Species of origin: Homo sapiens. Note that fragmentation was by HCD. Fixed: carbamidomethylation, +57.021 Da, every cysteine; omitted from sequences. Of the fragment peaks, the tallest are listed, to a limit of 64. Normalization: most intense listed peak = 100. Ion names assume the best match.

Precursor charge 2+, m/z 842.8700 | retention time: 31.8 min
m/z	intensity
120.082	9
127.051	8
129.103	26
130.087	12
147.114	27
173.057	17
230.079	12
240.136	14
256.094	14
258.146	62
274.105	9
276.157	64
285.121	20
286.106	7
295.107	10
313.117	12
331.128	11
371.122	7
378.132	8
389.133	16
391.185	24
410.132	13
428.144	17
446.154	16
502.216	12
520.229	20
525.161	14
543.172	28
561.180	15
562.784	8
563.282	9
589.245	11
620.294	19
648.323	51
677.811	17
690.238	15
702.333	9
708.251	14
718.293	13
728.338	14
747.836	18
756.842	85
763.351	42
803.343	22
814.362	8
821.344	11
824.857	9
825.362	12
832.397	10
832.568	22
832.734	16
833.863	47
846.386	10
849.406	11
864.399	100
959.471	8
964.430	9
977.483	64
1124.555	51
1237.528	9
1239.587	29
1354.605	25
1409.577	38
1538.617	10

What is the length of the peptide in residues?
Length: 15 residues.

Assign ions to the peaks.
147.114: y1 | 276.157: y2 | 391.185: y3 | 520.229: y4 | 648.323: y5 | 763.351: y6 | 864.399: y7 | 977.483: y8 | 1124.555: y9 | 562.784: y9^2+ | 1239.587: y10 | 620.294: y10^2+ | 1354.605: y11 | 677.811: y11^2+ | 728.338: y12^2+ | 756.842: y13^2+ | 814.362: y14^2+ | 173.057: b2 | 230.079: b3 | 331.128: b4 | 446.154: b5 | 561.180: b6 | 708.251: b7 | 821.344: b8 | 1409.577: b13 | 1538.617: b14 | 129.103: y1-H2O | 130.087: y1-NH3 | 258.146: y2-H2O | 502.216: y4-H2O | 846.386: y7-H2O | 959.471: y8-H2O | 747.836: y13-H2O^2+ | 313.117: b4-H2O | 428.144: b5-H2O | 543.172: b6-H2O | 690.238: b7-H2O | 833.863: precursor-H2O^2+ | 256.094: int(DGT-H2O) | 274.105: int(DGT) | 378.132: int(DDF) | 389.133: int(DGTD) | 120.082: imm. F | 563.282: y9^2+ isotope

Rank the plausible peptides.
GDGTDDFLTDKEDEK
P(correct): 0.99
Runners-up: -

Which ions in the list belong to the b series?
b2, b3, b4, b5, b6, b7, b8, b13 and b14.

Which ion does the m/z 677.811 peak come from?
m/z 677.811 is y11^2+: the last 11 residues (DDFLTDKEDEK), charge 2+.

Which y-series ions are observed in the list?
y1, y2, y3, y4, y5, y6, y7, y8, y9, y10, y11, y12, y13 and y14.

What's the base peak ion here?
What appears at m/z 864.399 is y7, namely the last 7 residues (TDKEDEK), charge 1+.